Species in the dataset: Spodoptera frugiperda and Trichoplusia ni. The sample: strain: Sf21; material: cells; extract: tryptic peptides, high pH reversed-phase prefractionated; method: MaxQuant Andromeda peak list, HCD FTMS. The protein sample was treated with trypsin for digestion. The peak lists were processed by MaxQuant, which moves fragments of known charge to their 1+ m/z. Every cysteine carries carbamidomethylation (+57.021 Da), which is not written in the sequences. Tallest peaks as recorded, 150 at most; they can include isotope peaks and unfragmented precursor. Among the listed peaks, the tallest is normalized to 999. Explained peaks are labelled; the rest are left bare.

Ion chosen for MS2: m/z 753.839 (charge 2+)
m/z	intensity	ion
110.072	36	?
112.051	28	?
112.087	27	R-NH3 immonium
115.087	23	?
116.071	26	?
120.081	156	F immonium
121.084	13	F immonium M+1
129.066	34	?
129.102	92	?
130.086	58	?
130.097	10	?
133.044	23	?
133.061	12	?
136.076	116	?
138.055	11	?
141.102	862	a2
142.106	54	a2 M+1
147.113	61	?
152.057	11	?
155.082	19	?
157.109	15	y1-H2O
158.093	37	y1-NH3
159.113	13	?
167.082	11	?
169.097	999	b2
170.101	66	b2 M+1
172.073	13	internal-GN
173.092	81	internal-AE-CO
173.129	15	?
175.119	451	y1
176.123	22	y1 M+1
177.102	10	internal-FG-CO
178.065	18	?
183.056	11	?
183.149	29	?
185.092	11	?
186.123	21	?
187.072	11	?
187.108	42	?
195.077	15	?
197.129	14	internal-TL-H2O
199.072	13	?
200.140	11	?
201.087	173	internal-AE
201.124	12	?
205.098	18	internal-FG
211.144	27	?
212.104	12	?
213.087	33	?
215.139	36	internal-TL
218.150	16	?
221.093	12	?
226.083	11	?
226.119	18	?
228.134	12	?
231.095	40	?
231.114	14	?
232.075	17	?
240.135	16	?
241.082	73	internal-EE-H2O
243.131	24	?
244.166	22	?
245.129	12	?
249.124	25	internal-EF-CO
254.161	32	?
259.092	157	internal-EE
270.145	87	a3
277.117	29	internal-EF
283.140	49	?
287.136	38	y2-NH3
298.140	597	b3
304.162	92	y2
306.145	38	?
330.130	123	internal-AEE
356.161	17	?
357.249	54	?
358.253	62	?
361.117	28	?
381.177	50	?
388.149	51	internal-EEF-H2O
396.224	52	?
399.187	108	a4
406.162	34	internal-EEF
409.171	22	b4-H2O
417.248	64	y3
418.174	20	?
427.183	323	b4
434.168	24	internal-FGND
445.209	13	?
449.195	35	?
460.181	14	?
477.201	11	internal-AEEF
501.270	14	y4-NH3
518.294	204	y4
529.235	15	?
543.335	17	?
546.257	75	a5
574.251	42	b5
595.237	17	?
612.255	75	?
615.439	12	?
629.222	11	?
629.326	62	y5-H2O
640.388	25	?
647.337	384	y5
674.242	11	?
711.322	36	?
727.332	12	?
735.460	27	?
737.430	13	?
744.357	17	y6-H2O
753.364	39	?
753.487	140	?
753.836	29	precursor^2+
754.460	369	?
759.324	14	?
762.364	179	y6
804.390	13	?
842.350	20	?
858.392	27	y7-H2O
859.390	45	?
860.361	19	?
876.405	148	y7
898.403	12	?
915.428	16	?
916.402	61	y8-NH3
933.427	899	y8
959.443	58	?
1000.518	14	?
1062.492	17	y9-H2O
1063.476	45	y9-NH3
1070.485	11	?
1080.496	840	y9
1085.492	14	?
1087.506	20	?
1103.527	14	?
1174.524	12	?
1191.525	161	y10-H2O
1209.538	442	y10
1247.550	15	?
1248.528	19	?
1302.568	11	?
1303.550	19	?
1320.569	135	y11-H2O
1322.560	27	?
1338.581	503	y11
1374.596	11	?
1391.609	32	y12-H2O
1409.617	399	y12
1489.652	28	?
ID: PAEEFGNDETLER, probability 99%
Modifications: none
Molecular formula: C63H95N17O26
Theoretical neutral mass: 1505.6634 Da
Explained intensity: 78%
Bonds covered: 12 of 12
Measured neutral mass: 1505.663 Da
Stretches of unproven order: none